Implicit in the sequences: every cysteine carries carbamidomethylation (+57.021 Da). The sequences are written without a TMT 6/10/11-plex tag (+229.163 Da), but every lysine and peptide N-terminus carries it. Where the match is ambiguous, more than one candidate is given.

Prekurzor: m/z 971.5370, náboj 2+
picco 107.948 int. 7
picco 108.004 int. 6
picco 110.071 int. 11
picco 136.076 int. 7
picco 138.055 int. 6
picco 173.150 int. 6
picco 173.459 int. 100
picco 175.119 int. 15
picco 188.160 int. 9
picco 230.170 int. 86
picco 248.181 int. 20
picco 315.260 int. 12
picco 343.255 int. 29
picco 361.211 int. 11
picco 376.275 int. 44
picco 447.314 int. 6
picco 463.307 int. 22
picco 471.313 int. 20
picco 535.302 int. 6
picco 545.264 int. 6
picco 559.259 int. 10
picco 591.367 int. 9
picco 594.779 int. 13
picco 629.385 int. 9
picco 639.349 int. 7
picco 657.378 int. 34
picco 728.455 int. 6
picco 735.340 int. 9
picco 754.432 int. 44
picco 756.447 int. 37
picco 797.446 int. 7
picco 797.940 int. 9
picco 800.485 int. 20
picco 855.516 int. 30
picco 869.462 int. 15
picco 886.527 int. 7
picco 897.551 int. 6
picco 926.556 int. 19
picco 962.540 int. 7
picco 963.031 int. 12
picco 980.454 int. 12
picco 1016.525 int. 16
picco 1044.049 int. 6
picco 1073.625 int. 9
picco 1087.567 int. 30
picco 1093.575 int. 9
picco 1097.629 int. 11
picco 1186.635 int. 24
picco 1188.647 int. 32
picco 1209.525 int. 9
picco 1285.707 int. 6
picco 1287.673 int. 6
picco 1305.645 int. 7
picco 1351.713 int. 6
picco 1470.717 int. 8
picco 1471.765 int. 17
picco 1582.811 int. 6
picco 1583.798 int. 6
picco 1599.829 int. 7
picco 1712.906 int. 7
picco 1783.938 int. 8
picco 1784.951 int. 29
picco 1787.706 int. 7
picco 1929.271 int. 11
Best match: LQGEVVAFDYQSK [99%]
PTMs: only the fixed ones; Elemental formula: C83[13C]8H142N18[15N]2O26; Theoretical neutral mass: 1941.0613 Da; Mass error: -1.0 ppm; Share of listed intensity explained: 58%; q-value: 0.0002; Protein match: Protein LSM12 (LSM12, Q3MHD2); Protein positions: 25-37; Protein's organism: Homo sapiens; Order not shown by the fragments: G3-E4
Fragment assignments: 136.08: imm Y; 230.17: intact tag; 315.26: a1; 343.26: b1; 376.28: y1; 463.31: y2; 471.31: b2; 591.37: y3; 629.39: a4; 657.38: b4; 728.46: a5; 754.43: y4; 756.45: b5; 855.52: b6; 869.46: y5; 926.56: b7; 962.54: p-H2O²⁺; 963.03: p-NH3²⁺; 1016.53: y6; 1073.63: b8; 1087.57: y7; 1186.64: y8; 1188.65: b9; 1285.71: y9; 1351.71: b10; 1471.77: y11; 1582.81: y12-NH3; 1599.83: y12

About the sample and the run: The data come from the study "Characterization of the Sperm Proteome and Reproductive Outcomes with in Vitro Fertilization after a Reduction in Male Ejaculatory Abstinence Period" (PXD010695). Sample source (organism): Homo sapiens. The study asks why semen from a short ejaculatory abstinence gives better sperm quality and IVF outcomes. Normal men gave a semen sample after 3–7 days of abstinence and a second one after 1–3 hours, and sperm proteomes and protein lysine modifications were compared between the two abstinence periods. Recorded for this sample: material: sperm from semen; clinical group: normal. Digestion of the proteins employed trypsin. How were the spectra acquired? On Orbitrap Fusion, using HCD.